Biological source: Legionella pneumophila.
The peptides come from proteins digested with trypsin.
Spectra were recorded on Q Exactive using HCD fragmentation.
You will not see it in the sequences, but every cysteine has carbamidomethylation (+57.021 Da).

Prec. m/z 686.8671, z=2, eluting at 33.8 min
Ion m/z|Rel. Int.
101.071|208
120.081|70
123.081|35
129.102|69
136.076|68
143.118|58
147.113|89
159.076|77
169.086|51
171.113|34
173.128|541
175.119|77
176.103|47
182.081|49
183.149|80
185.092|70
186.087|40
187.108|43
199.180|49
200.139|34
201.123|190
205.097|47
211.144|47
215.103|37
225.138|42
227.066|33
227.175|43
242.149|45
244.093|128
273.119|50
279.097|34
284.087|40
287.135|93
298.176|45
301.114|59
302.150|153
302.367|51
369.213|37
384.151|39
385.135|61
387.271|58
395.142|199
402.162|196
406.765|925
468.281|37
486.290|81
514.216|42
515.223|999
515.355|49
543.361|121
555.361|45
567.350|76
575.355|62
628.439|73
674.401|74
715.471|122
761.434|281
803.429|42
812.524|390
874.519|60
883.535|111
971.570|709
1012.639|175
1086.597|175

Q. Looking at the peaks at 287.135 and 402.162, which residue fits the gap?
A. The spacing of 115.027 matches aspartate (D), whose residue mass is 115.027.

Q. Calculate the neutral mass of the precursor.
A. 1371.720 Da, where the mass equals 2 times (m/z − 1.00728).

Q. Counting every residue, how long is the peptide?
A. 13 amino acid residues.

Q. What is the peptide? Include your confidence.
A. TGQDPISMGVLVR
ID confidence: almost certain, 99%

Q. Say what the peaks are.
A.
* 101.071 = immonium Q
* 159.076 = b2
* 175.119 = y1
* 287.135 = b3
* 298.176 = internal-PIS
* 301.114 = internal-GQD
* 384.151 = b4-H2O
* 385.135 = b4-NH3
* 387.271 = y3
* 402.162 = b4
* 486.290 = y9²⁺
* 543.361 = y5
* 674.401 = y6
* 761.434 = y7
* 874.519 = y8
* 971.570 = y9
* 1086.597 = y10

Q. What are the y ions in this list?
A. y1, y3, y5, y6, y7, y8, y9 and y10.

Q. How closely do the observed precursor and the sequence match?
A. With a calculated m/z of 686.8663, the error comes to +1.2 ppm.

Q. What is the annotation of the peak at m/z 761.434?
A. m/z 761.434 represents y7, namely the last 7 residues (SMGVLVR), charge 1+.